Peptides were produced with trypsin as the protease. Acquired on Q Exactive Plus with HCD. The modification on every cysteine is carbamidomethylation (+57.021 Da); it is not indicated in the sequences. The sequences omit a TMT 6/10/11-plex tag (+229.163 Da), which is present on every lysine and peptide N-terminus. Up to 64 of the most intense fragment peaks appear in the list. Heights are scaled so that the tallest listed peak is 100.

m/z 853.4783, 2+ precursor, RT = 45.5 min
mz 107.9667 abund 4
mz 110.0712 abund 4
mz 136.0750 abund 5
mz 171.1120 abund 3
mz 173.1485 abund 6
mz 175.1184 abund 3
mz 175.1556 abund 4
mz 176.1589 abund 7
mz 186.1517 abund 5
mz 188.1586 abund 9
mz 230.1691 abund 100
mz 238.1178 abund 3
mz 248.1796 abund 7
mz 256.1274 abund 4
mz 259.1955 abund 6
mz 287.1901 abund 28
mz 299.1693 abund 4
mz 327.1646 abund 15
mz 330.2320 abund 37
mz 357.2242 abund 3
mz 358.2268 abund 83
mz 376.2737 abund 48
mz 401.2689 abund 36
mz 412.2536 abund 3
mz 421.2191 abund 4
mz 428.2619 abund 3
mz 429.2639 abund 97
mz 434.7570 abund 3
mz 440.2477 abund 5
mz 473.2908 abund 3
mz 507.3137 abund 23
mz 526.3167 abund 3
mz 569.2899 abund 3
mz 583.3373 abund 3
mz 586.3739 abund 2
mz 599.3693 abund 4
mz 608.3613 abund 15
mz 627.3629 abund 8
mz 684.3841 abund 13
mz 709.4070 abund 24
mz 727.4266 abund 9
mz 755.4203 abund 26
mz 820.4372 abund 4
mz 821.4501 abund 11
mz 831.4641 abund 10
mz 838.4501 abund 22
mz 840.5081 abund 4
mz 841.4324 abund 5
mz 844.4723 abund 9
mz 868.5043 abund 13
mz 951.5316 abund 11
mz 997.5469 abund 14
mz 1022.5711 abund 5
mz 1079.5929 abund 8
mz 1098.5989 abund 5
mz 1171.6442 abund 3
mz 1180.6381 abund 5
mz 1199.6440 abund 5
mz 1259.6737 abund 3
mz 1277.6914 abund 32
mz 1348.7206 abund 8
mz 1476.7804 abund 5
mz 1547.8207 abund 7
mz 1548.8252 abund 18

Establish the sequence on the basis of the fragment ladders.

The precursor has m/z 853.4783 and charge 2+, which gives a neutral mass of 1704.942 Da.

y ions read from the C-terminal end; the starting point is water plus a proton (19.018):
y1 376.2737: +357.2559 = K(+229.16)
y2 507.3137: +131.0400 = M
y3 608.3613: +101.0476 = T
y4 709.4070: +101.0457 = T
y5 838.4501: +129.0431 = E
y6 951.5316: +113.0815 = L/I
y7 1022.5711: +71.0395 = A
y8 1079.5929: +57.0218 = G
y9 1180.6381: +101.0452 = T
y10 1277.6914: +97.0533 = P
y11 1348.7206: +71.0292 = A
The whole peptide (MH+) lies 357.23 above the last y ion, matching a gap that fits Q, or A + G, after taking off the terminal +229.16 (order open)

b series, reading in from the N-terminus, initial value a proton (1.007):
b1 287.1901: +286.1828 = G with the terminal +229.16
b2 358.2268: +71.0367 = A
b3 429.2639: +71.0371 = A
b4 526.3167: +97.0528 = P
b5 627.3629: +101.0462 = T
b6 684.3841: +57.0212 = G
b7 755.4203: +71.0362 = A
b8 868.5043: +113.0840 = L/I
b9 997.5469: +129.0426 = E
b10 1098.5989: +101.0520 = T
b11 1199.6440: +101.0451 = T
From the final b ion to the whole peptide (MH+ minus water): 488.29 = a gap that fits K(+229.16) + M (order open)

matched_peptide = GAAPTGAIETTMK; calculated_mass = 1704.949 Da. The ladders do not distinguish L from I.

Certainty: 99%
Fragment assignments: 376.2737 (y1), 507.3137 (y2), 608.3613 (y3), 709.4070 (y4), 838.4501 (y5), 951.5316 (y6), 1022.5711 (y7), 1079.5929 (y8), 1180.6381 (y9), 1277.6914 (y10), 1348.7206 (y11), 287.1901 (b1), 358.2268 (b2), 429.2639 (b3), 526.3167 (b4), 627.3629 (b5), 684.3841 (b6), 755.4203 (b7), 868.5043 (b8), 997.5469 (b9), 1098.5989 (b10), 1199.6440 (b11), 820.4372 (y5-H2O), 1259.6737 (y10-H2O), 259.1955 (a1), 330.2320 (a2), 401.2689 (a3), 599.3693 (a5), 727.4266 (a7), 840.5081 (a8), 1171.6442 (a11), 844.4723 (parent-H2O++), 238.1178 (int PTG-H2O), 256.1274 (int PTG), 327.1646 (int APTG), 440.2477 (int PTGAI), 569.2899 (int PTGAIE), 230.1691 (intact tag)